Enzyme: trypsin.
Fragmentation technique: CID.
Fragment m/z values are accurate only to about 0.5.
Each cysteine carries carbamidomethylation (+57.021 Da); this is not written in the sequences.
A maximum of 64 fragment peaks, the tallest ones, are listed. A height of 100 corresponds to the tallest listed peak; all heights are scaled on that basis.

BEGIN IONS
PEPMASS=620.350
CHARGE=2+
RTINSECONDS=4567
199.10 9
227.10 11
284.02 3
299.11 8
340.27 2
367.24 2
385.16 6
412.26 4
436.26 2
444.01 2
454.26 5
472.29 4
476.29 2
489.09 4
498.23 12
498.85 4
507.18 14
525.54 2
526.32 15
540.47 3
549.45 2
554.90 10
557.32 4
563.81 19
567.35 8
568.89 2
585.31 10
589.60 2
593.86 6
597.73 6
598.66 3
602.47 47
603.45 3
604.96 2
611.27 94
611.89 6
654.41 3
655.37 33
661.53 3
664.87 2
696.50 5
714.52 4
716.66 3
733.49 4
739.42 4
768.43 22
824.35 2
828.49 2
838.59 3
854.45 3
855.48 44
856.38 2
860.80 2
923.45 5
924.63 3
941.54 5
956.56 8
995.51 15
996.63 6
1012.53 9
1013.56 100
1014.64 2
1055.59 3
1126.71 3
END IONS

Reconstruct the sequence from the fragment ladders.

The precursor sits at m/z 620.350 with charge 2+, so the neutral mass is 1238.685 Da.

Starting from water plus a proton (19.018), the y series reads from the C-terminus:
y 299.11: +280.09 = a gap, not read here
y 412.26: +113.15 = L/I
y 526.32: +114.06 = N
y 655.37: +129.05 = E
y 768.43: +113.06 = L/I
y 855.48: +87.05 = S
y 956.56: +101.08 = T
y 1013.56: +57.00 = G
y 1126.71: +113.15 = L/I
The gap from the last y ion to the whole peptide (MH+) is 112.98, which corresponds to L/I

We read the b series from the N-terminus, starting from a proton (1.007):
b2 227.10: +226.09 = a gap that could be E + P, or L/I + L/I
b4 385.16: +158.06 = a gap that could be A + S, or G + T
b5 472.29: +87.13 = S
b6 585.31: +113.02 = L/I
b7 714.52: +129.21 = E
b8 828.49: +113.97 = N
b9 941.54: +113.05 = L/I
b10 1055.59: +114.05 = N
From the end of the b ladder to the whole peptide (MH+, less water): 166.09 = a gap, not read here

Reading, N- to C-terminus: LLGTSLENLN[166.09 Da] (unresolved stretches are given as masses). Mass does not tell L from I, so L stands for either.

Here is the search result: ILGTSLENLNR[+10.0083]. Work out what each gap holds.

R[+10.0083] accounts for the 166.09 gap (calc. 166.109).
Calculated mass 1238.686 Da; observed 1238.685 Da.

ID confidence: 99%
Explained peaks: 199.10 is a2+, 227.10 is b2+, 299.11 is y2+, 367.24 is b4-H2O+, 385.16 is b4+, 412.26 is y3+, 454.26 is b5-H2O+, 472.29 is b5+, 498.23 is y9-H2O++, 507.18 is y9++, 526.32 is y4+, 554.90 is y10-H2O++, 563.81 is y10++, 567.35 is b6-H2O+, 585.31 is b6+, 611.27 is precursor-H2O++, 655.37 is y5+, 696.50 is b7-H2O+, 714.52 is b7+, 768.43 is y6+, 828.49 is b8+, 855.48 is y7+, 856.38 is y7+ M+1, 923.45 is b9-H2O+, 941.54 is b9+, 956.56 is y8+, 995.51 is y9-H2O+, 996.63 is y9-H2O+ M+1, 1013.56 is y9+, 1014.64 is y9+ M+1, 1055.59 is b10+, 1126.71 is y10+